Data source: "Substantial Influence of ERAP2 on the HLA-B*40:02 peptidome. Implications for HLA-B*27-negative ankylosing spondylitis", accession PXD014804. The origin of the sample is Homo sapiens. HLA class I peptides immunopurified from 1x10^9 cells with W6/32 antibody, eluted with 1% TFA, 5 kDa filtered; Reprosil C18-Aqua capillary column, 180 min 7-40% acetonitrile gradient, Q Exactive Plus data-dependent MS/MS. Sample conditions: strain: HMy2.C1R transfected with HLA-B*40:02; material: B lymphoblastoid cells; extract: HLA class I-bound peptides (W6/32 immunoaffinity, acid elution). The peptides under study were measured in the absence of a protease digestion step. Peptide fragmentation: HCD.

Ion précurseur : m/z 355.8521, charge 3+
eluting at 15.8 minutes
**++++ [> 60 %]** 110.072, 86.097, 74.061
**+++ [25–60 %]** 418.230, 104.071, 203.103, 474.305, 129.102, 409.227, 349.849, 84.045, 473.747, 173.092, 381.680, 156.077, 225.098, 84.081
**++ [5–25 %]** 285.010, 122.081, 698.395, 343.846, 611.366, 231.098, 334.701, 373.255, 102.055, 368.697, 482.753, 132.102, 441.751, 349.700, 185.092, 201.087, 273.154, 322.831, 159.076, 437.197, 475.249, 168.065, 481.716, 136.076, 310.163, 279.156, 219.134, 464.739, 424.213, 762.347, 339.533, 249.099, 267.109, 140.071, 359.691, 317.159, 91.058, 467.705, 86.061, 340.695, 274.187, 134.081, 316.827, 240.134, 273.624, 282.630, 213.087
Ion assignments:
274.187,y2+
373.255,y3+
474.305,y4+
611.366,y5+
698.395,y6+
349.700,y6++
418.230,y7++
279.156,y7+++
482.753,y8++
231.098,b2+
340.695,y6-H2O++
409.227,y7-H2O++
473.747,y8-H2O++
213.087,b2-H2O+
74.061,a1+
203.103,a2+
349.849,precursor-H2O+++
84.045,E-H2O immonium
102.055,E immonium
110.072,H immonium
Proposed sequence: TEHSHTVRV, firm, 99%
Formula: C44H72N16O15 | Calculated mass: 1064.5363 Da | Matched intensity: 44% | Backbone bonds with an ion: 7 of 8 | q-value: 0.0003 | Measured neutral mass: 1064.534 Da | Residues whose order the peaks leave open: R8-V9